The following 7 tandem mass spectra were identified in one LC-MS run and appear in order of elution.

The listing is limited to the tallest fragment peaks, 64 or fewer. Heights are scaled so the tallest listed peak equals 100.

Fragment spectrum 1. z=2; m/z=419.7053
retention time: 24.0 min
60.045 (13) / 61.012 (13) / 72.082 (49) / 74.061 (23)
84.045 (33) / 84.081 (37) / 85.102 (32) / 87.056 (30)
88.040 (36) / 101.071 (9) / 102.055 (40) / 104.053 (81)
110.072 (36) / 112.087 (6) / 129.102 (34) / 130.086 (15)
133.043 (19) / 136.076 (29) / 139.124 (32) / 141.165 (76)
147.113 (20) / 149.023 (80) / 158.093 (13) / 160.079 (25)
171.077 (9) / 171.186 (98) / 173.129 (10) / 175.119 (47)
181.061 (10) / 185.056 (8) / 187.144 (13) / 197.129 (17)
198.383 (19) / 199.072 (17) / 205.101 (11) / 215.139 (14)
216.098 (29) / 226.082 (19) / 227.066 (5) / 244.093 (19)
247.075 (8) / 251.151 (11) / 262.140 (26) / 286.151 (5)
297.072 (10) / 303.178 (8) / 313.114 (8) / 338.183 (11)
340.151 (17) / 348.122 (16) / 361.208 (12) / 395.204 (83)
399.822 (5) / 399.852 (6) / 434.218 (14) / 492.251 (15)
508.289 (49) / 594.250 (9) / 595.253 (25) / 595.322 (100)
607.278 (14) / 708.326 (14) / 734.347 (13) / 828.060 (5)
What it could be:
1. NESLGYR, probability 99%
PTMs: none; Formula: C35H55N11O13; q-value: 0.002; Organism: Schistosoma mansoni; Observed mass: 837.396 Da
Fragment assignments: 60.045 -> imm. S, 84.045 -> imm. E-H2O, 87.056 -> a1, 102.055 -> imm. E, 112.087 -> imm. R-NH3, 136.076 -> imm. Y, 158.093 -> y1-NH3, 175.119 -> y1, 216.098 -> a2, 226.082 -> b2-H2O, 227.066 -> b2-NH3, 244.093 -> b2, 313.114 -> b3-H2O, 338.183 -> y2, 395.204 -> y3, 508.289 -> y4, 595.322 -> y5

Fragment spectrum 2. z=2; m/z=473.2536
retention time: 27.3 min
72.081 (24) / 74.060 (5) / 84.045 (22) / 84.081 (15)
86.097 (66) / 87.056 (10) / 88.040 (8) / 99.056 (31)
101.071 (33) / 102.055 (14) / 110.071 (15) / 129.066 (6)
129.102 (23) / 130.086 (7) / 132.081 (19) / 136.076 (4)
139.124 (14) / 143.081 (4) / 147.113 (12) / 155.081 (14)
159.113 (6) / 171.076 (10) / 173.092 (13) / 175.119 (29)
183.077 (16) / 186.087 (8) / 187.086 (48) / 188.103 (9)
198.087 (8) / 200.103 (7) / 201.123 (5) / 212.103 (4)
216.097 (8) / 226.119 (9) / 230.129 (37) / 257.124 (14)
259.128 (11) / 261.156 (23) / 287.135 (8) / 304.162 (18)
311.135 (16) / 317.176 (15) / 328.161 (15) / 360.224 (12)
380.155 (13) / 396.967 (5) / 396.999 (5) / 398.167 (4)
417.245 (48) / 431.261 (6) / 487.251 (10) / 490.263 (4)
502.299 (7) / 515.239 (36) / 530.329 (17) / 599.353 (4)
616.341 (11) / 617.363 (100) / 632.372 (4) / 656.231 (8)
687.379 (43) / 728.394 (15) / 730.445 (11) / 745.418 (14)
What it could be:
1. EAQSIIER, probability 99%
PTMs: none; Formula: C39H68N12O15; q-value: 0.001; Organism: Schistosoma mansoni; Observed mass: 944.493 Da
Fragment assignments: 84.045 -> imm. E-H2O, 86.097 -> imm. L/I, 101.071 -> imm. Q, 102.055 -> a1, 173.092 -> a2, 175.119 -> y1, 183.077 -> b2-H2O, 287.135 -> y2-NH3, 304.162 -> y2, 311.135 -> b3-H2O, 398.167 -> b4-H2O, 417.245 -> y3, 530.329 -> y4, 599.353 -> y5-H2O, 617.363 -> y5, 728.394 -> y6-NH3, 745.418 -> y6

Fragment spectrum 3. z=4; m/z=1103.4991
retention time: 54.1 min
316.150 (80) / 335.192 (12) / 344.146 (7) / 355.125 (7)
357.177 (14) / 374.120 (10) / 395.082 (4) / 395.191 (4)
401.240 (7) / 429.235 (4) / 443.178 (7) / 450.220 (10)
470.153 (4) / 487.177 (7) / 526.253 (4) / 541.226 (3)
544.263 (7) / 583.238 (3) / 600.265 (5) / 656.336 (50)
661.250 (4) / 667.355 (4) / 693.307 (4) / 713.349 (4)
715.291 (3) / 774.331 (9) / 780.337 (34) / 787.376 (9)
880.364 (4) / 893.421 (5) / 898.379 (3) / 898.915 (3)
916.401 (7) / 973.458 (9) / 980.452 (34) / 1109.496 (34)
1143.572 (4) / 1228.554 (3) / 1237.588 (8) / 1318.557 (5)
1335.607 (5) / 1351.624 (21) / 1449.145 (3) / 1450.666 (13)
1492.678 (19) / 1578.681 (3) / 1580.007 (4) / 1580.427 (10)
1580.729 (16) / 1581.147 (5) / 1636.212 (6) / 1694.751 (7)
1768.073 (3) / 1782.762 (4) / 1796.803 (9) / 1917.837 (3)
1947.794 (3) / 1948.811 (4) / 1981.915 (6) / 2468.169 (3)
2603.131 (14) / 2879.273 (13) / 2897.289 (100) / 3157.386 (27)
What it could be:
1. SLDIDQNELLDEEPETDESEKSVTDEVNKESISNEDSTK, probability 90%
PTMs: none; Formula: C179H288N46O83; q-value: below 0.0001; Observed mass: 4409.967 Da
Fragment assignments: 316.150 -> b3, 335.192 -> y3, 344.146 -> internal DID, 357.177 -> internal IDQ, 374.120 -> internal DEE, 401.240 -> a4, 429.235 -> b4, 443.178 -> internal PETD, 450.220 -> y4, 487.177 -> internal DQNE, 526.253 -> b5-H2O, 544.263 -> b5, 693.307 -> y6, 780.337 -> y7, 893.421 -> y8, 898.379 -> b8-NH3, 980.452 -> y9, 1109.496 -> y10, 1237.588 -> y11, 1351.624 -> y12, 1449.145 -> y26++, 1578.681 -> b28-H2O++, 1981.915 -> y18, 2879.273 -> y26-H2O, 2897.289 -> y26, 3157.386 -> b28-NH3

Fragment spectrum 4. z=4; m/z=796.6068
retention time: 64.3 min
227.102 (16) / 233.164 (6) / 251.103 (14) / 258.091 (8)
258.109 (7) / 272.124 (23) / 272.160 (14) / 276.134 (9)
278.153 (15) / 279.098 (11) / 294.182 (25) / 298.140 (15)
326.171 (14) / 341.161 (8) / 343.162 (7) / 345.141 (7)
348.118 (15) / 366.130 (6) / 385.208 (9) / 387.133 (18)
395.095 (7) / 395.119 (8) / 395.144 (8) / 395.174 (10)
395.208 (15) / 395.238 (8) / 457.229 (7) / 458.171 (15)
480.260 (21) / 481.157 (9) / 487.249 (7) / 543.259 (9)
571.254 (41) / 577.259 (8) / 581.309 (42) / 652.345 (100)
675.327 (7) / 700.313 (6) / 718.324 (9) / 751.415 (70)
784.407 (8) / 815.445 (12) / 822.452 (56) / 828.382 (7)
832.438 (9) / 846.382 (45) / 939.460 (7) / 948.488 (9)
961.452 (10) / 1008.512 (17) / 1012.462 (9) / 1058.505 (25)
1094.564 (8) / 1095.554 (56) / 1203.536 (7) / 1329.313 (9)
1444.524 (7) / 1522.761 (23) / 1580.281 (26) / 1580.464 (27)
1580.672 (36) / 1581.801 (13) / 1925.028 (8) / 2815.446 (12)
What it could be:
1. DSYDSTQDYELGC(cam)KPEVTSGEAVATWFK, probability 90%
PTMs: carbamidomethylation on C13; Formula: C139H203N33O51S; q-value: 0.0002; Observed mass: 3182.398 Da
Fragment assignments: 258.109 -> internal GEA, 272.160 -> internal VAT, 294.182 -> y2, 326.171 -> internal PEV, 345.141 -> internal TQD, 348.118 -> b3-H2O, 366.130 -> b3, 480.260 -> y3, 481.157 -> b4, 581.309 -> y4, 652.345 -> y5, 751.415 -> y6, 822.452 -> y7, 1008.512 -> y9, 1095.554 -> y10

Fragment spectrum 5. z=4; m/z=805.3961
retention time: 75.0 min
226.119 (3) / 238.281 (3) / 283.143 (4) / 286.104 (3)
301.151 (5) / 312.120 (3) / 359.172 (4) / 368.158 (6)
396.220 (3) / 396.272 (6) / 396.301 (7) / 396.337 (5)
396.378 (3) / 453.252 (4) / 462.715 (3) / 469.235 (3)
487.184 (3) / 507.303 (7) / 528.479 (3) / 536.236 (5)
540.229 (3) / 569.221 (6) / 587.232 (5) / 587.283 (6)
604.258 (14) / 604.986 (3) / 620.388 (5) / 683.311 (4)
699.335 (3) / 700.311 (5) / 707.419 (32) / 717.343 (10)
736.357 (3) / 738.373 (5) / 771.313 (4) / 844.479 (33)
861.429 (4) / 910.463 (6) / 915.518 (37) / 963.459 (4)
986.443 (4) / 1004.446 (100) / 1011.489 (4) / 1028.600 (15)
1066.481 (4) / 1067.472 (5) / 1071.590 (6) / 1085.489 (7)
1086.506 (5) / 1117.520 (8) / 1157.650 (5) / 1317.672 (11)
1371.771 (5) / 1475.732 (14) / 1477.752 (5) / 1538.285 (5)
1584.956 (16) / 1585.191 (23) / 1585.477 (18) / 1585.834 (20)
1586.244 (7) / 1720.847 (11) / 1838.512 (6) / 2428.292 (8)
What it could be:
1. TSDSNVIFYGLSDVSSASAC(cam)EIAHSLGFKR, probability 90%
PTMs: carbamidomethylation on C20; Formula: C139H216N38O48S; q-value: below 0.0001; Organism: Schistosoma mansoni; Observed mass: 3217.555 Da
Fragment assignments: 286.104 -> b3-H2O, 301.151 -> internal SNV, 368.158 -> internal FYG, 487.184 -> b5-H2O, 507.303 -> y4, 587.232 -> b6-NH3, 604.258 -> b6, 620.388 -> y5, 699.335 -> b7-H2O, 700.311 -> b7-NH3, 707.419 -> y6, 717.343 -> b7, 738.373 -> y13++, 844.479 -> y7, 910.463 -> y17++, 915.518 -> y8, 1011.489 -> y19++, 1028.600 -> y9, 1066.481 -> b10-H2O, 1067.472 -> b10-NH3, 1157.650 -> y10, 1317.672 -> y11, 1475.732 -> y13, 1720.847 -> y16

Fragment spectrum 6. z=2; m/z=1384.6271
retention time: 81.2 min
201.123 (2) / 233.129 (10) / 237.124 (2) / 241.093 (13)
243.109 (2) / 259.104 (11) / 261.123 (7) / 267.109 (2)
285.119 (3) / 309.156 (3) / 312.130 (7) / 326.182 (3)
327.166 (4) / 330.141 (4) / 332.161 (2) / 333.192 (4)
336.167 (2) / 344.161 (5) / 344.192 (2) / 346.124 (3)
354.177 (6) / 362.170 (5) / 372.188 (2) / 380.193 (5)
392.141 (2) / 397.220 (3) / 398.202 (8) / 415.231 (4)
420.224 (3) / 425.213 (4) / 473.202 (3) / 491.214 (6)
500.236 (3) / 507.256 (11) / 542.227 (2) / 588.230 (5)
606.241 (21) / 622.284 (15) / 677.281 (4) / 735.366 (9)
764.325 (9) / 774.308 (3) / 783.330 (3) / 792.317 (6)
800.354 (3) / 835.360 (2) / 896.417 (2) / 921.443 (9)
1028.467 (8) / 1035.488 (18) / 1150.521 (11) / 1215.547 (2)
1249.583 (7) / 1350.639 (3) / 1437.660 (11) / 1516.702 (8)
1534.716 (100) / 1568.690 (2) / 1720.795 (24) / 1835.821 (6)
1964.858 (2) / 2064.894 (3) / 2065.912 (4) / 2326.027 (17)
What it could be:
1. GNSIAPYTEDWPSTVDNWIDSSWK, probability 99%
PTMs: none; Formula: C125H174N30O42; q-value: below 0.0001; Observed mass: 2767.240 Da
Fragment assignments: 201.123 -> internal SI, 233.129 -> internal PY-CO, 241.093 -> b3-H2O, 259.104 -> b3, 261.123 -> internal PY, 332.161 -> internal APY, 333.192 -> y2, 344.161 -> internal PYT-H2O, 344.192 -> a4, 346.124 -> internal TED, 354.177 -> b4-H2O, 362.170 -> internal PYT, 372.188 -> b4, 420.224 -> y3, 425.213 -> b5-H2O, 491.214 -> internal PYTE, 500.236 -> internal PSTVD, 507.256 -> y4, 606.241 -> internal PYTED, 622.284 -> y5, 735.366 -> y6, 792.317 -> internal PYTEDW, 921.443 -> y7, 1035.488 -> y8, 1150.521 -> y9, 1249.583 -> y10, 1350.639 -> y11, 1437.660 -> y12, 1516.702 -> y13-H2O, 1534.716 -> y13, 1720.795 -> y14, 1835.821 -> y15, 1964.858 -> y16, 2065.912 -> y17, 2326.027 -> y19

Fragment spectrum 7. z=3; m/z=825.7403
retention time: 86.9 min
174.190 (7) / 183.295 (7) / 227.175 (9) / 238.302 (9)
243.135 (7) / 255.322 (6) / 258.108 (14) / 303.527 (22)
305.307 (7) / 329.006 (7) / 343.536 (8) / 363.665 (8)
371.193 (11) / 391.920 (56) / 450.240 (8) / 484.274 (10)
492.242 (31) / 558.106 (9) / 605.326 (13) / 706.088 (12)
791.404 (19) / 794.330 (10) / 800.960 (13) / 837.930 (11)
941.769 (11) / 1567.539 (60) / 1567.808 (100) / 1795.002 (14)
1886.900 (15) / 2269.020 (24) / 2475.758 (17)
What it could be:
1. AGELILLLDDSDENWWLGSNSK, probability 90%
PTMs: none; Formula: C110H167N27O38; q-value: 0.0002; Organism: Schistosoma mansoni; Observed mass: 2474.199 Da
Fragment assignments: 258.108 -> b3, 371.193 -> b4, 484.274 -> b5, 492.242 -> y5, 605.326 -> y6, 791.404 -> y7

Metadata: Sample species: Schistosoma mansoni. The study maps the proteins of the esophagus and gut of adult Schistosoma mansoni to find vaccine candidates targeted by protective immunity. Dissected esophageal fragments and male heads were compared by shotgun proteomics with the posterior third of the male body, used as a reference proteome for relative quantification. Experimental condition: material: esophageal fragment; time: adult, 45 days after mouse infection. Proteolytic enzyme: trypsin.